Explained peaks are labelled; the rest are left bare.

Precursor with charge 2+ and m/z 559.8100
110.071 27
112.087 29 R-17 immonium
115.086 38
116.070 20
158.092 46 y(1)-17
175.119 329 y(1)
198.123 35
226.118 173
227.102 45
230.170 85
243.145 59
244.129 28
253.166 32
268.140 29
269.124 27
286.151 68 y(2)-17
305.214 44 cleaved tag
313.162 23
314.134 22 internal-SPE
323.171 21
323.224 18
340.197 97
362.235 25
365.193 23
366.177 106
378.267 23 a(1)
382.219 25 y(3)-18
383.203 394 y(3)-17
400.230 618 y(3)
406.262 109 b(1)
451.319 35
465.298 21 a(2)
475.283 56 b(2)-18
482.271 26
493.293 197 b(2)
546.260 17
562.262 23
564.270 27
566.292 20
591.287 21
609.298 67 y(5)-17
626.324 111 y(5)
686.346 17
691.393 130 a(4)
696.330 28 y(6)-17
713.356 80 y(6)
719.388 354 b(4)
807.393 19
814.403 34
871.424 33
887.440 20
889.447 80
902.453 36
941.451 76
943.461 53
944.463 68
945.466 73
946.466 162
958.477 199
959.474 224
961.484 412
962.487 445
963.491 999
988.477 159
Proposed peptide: [TMTpro]-TSPEPQR 0.95
Theoretical neutral mass: 1117.6052 Da
Error: +0.2 ppm
Explained intensity: 40%
Bond coverage: 4 of 6
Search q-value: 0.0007
Organism: Mus musculus
Neutral mass: 1117.605 Da
Stretches of unproven order: P3-E4, P5-Q6

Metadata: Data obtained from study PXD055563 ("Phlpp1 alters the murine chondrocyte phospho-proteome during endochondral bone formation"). The sample under study is from Mus musculus. The sample: material: chondrocytes; extract: total protein (unenriched); fraction: 03. The proteins were cleaved with trypsin. Measurements were performed with Orbitrap Fusion Lumos as the instrument.